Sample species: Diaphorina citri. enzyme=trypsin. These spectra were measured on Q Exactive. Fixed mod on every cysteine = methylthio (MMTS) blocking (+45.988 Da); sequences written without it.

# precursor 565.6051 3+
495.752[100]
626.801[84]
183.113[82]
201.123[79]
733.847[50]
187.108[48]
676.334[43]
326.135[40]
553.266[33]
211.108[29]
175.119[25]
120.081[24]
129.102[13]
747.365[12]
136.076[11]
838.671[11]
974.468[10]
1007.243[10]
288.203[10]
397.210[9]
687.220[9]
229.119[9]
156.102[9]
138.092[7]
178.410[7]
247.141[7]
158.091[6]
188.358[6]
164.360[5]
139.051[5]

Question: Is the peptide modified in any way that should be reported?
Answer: No, there is none to report.

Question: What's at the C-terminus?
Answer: It is arginine (R).

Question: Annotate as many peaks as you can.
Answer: 495.752 [y8^2], 626.801 [y10^2], 201.123 [a2], 733.847 [y12^2], 676.334 [y11^2], 326.135 [b3-18], 553.266 [y9^2], 211.108 [b2-18], 175.119 [y1], 120.081 [F immonium], 747.365 [y6], 288.203 [y2], 229.119 [b2], 158.091 [y1-17]

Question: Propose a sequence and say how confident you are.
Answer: {"EVDVFDSRDETNLR": 0.99}

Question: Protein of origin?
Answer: glycogenin glucosyltransferase (LOC103518349, A0A3Q0JG04), residues 60 to 73; the same sequence is also encoded elsewhere (other genes: 1).